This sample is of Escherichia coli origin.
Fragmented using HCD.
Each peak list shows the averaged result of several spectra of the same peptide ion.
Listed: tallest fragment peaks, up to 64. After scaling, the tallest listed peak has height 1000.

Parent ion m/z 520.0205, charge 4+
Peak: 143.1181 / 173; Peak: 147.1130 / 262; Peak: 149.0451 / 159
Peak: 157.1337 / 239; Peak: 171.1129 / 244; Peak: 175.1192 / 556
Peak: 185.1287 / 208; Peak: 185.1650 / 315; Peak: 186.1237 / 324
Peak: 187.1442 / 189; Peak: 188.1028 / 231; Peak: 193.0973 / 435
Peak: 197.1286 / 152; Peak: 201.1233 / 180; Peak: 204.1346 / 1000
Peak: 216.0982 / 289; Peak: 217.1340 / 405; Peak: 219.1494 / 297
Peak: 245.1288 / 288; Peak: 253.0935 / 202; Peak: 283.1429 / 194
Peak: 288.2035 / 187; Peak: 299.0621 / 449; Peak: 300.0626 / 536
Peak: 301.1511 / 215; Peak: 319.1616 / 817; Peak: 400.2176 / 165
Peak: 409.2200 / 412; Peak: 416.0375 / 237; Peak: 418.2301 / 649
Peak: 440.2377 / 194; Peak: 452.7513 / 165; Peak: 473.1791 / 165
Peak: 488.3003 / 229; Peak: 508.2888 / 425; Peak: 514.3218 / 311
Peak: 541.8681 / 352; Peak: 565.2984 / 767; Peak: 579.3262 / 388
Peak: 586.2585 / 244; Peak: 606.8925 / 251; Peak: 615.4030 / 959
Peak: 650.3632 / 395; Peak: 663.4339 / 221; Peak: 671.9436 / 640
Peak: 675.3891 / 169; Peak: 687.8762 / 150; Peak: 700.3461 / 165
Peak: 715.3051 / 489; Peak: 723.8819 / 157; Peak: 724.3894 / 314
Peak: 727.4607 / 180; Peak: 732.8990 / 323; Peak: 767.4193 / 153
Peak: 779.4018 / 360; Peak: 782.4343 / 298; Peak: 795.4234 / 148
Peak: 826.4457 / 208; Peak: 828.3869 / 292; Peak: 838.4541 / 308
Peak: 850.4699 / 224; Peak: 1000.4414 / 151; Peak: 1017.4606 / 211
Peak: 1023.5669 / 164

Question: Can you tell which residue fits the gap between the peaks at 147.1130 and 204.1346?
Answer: The spacing of 57.0216 matches glycine (G), whose residue mass is 57.0215.

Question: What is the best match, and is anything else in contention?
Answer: GYDHLELN[+0.9840]GKVTALFVDGK
Conf.: confident

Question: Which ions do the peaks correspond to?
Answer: y1 (147.1130), y2-H2O (186.1237), a2 (193.0973), y2 (204.1346), y3-H2O (301.1511), y3 (319.1616), y4-H2O (400.2176), y4 (418.2301), b4 (473.1791), y5 (565.2984), b5 (586.2585), b13^2 (700.3461), b6 (715.3051), b7 (828.3869), y8 (850.4699), b9 (1000.4414)

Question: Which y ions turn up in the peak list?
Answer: y1, y2, y3, y4, y5 and y8.

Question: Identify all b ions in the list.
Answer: b4, b5, b6, b7, b9 and b13.

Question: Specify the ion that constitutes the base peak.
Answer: Identity of m/z 204.1346: y2 - the last 2 residues (GK), charge 1+.

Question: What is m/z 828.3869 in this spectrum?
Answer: At m/z 828.3869: b7, corresponding to the first 7 residues (GYDHLEL), charge 1+.